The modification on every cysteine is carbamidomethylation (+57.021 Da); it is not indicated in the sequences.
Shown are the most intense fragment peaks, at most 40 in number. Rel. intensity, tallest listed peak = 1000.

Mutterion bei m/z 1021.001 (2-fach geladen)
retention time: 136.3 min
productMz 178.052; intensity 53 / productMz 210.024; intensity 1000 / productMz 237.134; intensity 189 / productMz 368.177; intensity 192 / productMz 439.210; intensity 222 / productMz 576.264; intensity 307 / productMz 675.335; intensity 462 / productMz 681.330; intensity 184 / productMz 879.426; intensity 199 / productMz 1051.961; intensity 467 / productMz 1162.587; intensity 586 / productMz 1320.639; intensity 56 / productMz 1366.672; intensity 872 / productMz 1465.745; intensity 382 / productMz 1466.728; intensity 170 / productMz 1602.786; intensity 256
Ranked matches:
- VHMAHVGFPLVGDQTYGGR	good, 90%
Share of listed intensity explained: 69%; Source protein: Pseudouridine synthase (rluD, A0A140FVZ6); Taxon: Pseudomonas putida; Neutral mass: 2039.987 Da
Peak annotations: 237.134 b2, 368.177 b3, 439.210 b4, 576.264 b5, 675.335 b6, 681.330 y6, 879.426 b8, 1162.587 y11, 1366.672 y13, 1465.745 y14, 1602.786 y15

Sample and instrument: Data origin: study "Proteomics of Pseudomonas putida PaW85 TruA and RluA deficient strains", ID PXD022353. Sample from Pseudomonas putida KT2440. Recorded for this sample: strain: PaW85 (KT2440 isogenic); material: whole cells; genotype: rluA deletion; medium: M9 glucose + casamino acids; time: mid-log phase. Digestion: trypsin. Instrument | LTQ Orbitrap XL.